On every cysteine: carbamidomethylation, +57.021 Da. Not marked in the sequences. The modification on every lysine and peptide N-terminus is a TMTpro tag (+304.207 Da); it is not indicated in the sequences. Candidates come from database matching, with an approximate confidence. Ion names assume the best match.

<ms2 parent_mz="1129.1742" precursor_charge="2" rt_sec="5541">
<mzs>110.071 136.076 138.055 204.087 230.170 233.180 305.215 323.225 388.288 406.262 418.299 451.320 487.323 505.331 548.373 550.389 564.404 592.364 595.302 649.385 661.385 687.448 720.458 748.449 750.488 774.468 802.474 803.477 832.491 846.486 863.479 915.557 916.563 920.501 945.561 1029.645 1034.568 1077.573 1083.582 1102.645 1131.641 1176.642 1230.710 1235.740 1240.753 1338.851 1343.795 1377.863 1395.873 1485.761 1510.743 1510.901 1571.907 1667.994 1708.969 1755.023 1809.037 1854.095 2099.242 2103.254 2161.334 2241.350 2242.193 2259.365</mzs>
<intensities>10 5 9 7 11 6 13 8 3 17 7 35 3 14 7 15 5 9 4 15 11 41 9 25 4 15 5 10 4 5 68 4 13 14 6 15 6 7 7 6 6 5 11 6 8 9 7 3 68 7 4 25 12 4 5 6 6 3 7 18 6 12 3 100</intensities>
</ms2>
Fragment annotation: [(451.320, "y1 +K"), (550.389, "y2 +V"), (687.448, "y3 +H"), (802.474, "y4 +D"), (915.557, "y5 +L"), (406.262, "b1 +T"), (505.331, "b2 +V"), (592.364, "b3 +S"), (649.385, "b4 +G"), (748.449, "b5 +V"), (863.479, "b6 +N[+0.9840]"), (920.501, "b7 +G"), (487.323, "b2-H2O"), (720.458, "a5"), (110.071, "imm H"), (305.215, "cleaved tag")]
ID: TVSGVN[+0.9840]GPLVILDHVK - high
Modified residues: deamidation on N6
Monoisotopic mass: 2256.3339 Da
Precursor error: -0.0 ppm
Intensity explained: 36%
Backbone bonds with an ion: 12 of 15
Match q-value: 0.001
Protein match: V-type proton ATPase subunit B, brain isoform (Atp6v1b2, P62815)
Residues: 49-64
Measured neutral mass: 2256.334 Da

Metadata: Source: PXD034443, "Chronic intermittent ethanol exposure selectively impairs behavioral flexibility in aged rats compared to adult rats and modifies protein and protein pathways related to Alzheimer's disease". Origin (species): Rattus norvegicus. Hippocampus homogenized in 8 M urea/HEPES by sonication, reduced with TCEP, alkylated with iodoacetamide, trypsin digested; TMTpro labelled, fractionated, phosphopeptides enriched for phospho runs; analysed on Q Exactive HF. Protease: trypsin. Instrument: Q Exactive HF.